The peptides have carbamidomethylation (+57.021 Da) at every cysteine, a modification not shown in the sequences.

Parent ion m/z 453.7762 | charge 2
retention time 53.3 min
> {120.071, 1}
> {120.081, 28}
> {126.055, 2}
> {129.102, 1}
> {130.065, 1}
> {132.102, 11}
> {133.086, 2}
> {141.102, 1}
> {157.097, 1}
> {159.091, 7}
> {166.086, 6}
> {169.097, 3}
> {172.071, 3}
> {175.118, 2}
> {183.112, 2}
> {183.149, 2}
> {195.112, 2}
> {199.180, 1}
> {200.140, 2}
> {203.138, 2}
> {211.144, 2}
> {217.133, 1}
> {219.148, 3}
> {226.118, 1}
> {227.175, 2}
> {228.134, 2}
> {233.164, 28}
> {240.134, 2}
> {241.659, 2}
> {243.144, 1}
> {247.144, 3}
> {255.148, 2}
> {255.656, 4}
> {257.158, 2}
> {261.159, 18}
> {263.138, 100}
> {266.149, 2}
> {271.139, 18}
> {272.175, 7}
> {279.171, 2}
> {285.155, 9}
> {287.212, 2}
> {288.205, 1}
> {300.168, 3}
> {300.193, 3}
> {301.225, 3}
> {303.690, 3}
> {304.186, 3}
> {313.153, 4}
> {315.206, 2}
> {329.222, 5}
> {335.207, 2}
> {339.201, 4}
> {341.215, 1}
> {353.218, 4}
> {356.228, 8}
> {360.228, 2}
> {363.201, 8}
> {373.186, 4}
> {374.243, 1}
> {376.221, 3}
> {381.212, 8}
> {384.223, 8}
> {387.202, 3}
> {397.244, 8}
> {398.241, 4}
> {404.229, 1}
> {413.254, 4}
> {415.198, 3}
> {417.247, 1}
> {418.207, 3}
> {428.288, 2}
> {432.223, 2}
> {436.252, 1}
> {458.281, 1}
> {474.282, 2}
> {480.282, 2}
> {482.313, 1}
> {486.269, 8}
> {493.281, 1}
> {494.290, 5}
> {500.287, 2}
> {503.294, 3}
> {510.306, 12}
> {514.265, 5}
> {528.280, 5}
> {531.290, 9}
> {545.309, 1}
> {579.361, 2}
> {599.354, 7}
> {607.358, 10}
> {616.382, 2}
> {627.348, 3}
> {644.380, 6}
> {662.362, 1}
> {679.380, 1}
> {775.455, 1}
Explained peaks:
132.102  y1+
203.138  y2+
300.193  y3+
397.244  y4+
300.168  b2+
413.254  b3+
510.306  b4+
607.358  b5+
775.455  b7+
272.175  a2+
482.313  a4+
579.361  a5+
159.091  W immonium
Sequence: WLLPPPAL, highly likely, 90%
Calculated mass: 905.5375 Da
Precursor mass error: +0.4 ppm
Precursor neutral mass: 905.538 Da
Residues whose order the peaks leave open: W1-L2

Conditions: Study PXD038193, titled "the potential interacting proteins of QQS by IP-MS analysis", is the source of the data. The material is from Arabidopsis thaliana. Sample details: material: anthers; time: flower stage 12-15; genotype: QQS overexpression (35S:QQS-Flag); extract: anti-FLAG immunoprecipitation. Digested with trypsin. Data were collected with HCD fragmentation on LTQ.